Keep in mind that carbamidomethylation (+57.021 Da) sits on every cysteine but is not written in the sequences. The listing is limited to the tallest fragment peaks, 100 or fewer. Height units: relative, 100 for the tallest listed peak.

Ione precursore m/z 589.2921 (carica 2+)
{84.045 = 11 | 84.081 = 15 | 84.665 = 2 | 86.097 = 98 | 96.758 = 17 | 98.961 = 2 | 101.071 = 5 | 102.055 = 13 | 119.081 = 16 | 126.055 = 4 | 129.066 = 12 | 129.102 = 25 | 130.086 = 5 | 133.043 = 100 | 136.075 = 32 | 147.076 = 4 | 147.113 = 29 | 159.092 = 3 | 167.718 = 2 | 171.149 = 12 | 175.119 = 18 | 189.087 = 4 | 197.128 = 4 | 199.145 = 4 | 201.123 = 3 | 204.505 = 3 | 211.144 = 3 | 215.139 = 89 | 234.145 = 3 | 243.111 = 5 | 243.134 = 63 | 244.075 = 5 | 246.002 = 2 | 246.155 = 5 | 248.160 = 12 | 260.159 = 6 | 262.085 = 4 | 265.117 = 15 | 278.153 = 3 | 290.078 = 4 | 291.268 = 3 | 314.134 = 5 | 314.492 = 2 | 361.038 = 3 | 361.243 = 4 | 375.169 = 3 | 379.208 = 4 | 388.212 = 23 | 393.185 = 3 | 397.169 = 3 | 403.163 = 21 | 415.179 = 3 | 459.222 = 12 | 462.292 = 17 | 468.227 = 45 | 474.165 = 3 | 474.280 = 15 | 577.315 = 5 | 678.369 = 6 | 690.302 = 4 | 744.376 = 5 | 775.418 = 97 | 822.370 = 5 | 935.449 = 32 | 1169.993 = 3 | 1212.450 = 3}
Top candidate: LECPTDTLTK (confidence 0.99)
PTMs: only the fixed ones
Elemental formula: C49H84N12O19S
Mass error: +0.0 ppm
Share of listed intensity explained: 75%
Cleavages seen: 8 of 9
Protein: FERM domain-containing protein (TRIADDRAFT_55017, B3RQK0)
Neutral mass: 1176.570 Da
Fragment assignments: 147.113 (y1 +K), 248.160 (y2 +T), 361.243 (y3 +L), 462.292 (y4 +T), 577.315 (y5 +D), 678.369 (y6 +T), 775.418 (y7 +P), 388.212 (y7++), 935.449 (y8 +C), 468.227 (y8++), 243.134 (b2 +LE), 403.163 (b3 +C), 129.102 (y1-H2O), 130.086 (y1-NH3), 379.208 (y7-H2O++), 459.222 (y8-H2O++), 215.139 (a2), 375.169 (a3), 262.085 (internal EC-CO), 290.078 (internal EC), 314.134 (internal PTD), 415.179 (internal PTDT), 474.165 (internal CPTD), 84.045 (imm E-H2O), 84.081 (imm K-NH3), 86.097 (imm L/I), 102.055 (imm E), 133.043 (imm C(cam))

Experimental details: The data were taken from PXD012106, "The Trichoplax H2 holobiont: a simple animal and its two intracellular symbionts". organism=Trichoplax sp. H2. Conditions of this sample: material: whole animals. Proteins were digested with trypsin. Instrument and fragmentation method: Q Exactive, HCD.